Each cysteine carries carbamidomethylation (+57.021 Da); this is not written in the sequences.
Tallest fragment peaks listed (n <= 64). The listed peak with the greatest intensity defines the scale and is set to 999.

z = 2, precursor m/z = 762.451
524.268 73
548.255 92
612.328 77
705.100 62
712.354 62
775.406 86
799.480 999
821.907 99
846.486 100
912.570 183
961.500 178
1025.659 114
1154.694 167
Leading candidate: GLAQELLPPFIGIR, 0.90
Modifications: none; Calculated monoisotopic mass: 1522.8871 Da; Bonds covered: 4 of 13; From protein: Phosphoenolpyruvate kinase (MXAN_6823, Q1CXD3); Residues: 142-155
Explained peaks:
524.268 73 unassigned
548.255 92 unassigned
612.328 77 b6
705.100 62 unassigned
712.354 62 unassigned
775.406 86 unassigned
799.480 999 y7
821.907 99 unassigned
846.486 100 unassigned
912.570 183 y8
961.500 178 unassigned
1025.659 114 y9
1154.694 167 y10

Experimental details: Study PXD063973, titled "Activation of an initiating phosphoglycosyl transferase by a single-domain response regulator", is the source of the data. Material from Myxococcus xanthus DK 1622 was analysed. Conditions of this sample: strain: DK1622 background; material: cells. Proteolysis: trypsin. Note that the data were acquired on Orbitrap Exploris 480 with HCD fragmentation.